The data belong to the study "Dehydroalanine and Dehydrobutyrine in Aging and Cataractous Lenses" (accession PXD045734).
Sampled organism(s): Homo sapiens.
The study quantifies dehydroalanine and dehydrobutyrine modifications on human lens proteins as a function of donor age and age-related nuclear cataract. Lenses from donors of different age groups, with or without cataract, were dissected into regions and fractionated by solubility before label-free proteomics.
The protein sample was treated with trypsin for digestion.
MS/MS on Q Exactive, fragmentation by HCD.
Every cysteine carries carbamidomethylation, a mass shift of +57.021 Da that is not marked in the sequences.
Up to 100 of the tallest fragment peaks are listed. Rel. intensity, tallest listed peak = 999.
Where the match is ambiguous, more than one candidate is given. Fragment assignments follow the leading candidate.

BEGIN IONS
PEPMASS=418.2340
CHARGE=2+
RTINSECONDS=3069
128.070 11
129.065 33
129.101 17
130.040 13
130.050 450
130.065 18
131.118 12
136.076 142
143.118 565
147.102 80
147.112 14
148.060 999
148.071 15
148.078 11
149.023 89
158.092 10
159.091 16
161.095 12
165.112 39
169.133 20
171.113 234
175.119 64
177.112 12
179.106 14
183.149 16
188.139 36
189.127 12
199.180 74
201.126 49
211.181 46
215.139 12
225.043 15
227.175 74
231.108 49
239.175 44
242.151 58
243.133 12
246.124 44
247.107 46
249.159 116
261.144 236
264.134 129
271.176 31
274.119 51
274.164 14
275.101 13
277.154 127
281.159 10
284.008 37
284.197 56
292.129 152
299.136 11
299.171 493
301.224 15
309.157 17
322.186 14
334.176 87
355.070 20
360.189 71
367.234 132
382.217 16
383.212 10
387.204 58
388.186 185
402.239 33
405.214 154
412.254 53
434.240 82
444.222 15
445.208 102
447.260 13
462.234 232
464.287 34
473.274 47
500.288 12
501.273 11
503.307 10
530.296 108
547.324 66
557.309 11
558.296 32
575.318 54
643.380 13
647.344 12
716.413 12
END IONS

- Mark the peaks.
  148.060 -> y1 +E, 261.144 -> y2 +L, 171.113 -> b2 +GL, 299.171 -> b3 +Q, 462.234 -> b4 +Y, 575.318 -> b5 +L, 130.050 -> y1-18, 243.133 -> y2-18, 647.344 -> y5-18, 281.159 -> b3-18, 444.222 -> b4-18, 445.208 -> b4-17, 557.309 -> b5-18, 558.296 -> b5-17, 143.118 -> a2, 271.176 -> a3, 434.240 -> a4, 547.324 -> a5, 199.180 -> int(LL-28), 227.175 -> int(LL), 242.151 -> int(LQ), 249.159 -> int(YL-28), 264.134 -> int(QY-28), 277.154 -> int(YL), 292.129 -> int(QY), 405.214 -> int(LQY), 136.076 -> immonium Y

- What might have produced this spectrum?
  GLQYLLE [95%]

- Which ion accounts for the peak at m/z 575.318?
  You are looking at b5 at m/z 575.318, which corresponds to the first 5 residues (GLQYL), charge 1+.

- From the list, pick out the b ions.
  b2, b3, b4 and b5.

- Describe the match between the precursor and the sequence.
  Error in ppm: +5.7 (calculated m/z 418.2316).